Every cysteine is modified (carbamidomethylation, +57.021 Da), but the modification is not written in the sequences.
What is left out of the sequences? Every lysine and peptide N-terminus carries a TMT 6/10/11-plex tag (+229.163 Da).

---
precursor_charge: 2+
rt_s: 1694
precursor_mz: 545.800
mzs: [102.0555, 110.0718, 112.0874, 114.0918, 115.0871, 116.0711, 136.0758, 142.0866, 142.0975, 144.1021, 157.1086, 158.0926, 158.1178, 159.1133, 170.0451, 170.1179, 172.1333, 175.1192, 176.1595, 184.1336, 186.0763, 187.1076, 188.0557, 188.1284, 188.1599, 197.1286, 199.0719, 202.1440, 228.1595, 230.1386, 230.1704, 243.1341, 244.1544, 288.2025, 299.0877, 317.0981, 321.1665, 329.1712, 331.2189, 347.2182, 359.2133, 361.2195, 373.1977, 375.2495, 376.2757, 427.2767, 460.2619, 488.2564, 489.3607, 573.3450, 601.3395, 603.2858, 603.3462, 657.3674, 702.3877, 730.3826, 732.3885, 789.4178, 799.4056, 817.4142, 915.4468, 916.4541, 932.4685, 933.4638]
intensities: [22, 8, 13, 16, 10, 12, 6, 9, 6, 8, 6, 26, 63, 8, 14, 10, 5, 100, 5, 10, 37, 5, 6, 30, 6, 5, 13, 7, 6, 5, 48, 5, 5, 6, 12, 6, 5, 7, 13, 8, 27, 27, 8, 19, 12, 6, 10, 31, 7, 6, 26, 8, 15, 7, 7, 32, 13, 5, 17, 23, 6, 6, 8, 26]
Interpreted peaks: y1 = 175.1192, y3 = 361.2195, y5 = 603.3462, y6 = 732.3885, b1 = 359.2133, b2 = 488.2564, b3 = 601.3395, b4 = 730.3826, b5 = 817.4142, y1-H2O = 157.1086, y1-NH3 = 158.0926, b5-H2O = 799.4056, a1 = 331.2189, a2 = 460.2619, a3 = 573.3450, a4 = 702.3877, a5 = 789.4178, immonium E = 102.0555, immonium R-NH3 = 112.0874, intact tag = 230.1704
Possible sequences:
* EELESVR [99%]
Mods: only the fixed ones
Matched intensity: 49%
Cleavages seen: 6 of 6
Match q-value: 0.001
Observed mass: 1089.585 Da
Residues whose order the peaks leave open: none

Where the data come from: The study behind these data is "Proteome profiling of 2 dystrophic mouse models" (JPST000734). Sample: Mus musculus. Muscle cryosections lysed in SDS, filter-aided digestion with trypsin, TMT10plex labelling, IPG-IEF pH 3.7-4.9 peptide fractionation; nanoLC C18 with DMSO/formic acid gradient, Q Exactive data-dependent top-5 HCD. Sample details: strain: C57BL/6 background; material: tibialis anterior muscle; health: mixed: healthy and Duchenne muscular dystrophy models; time: 16 weeks of age; multiplexed genotypes: wild type, mdx, mdx52 (3 mice each); fraction: IEF fraction 29. The proteins had been digested by trypsin. Recorded with HCD fragmentation (instrument: Q Exactive).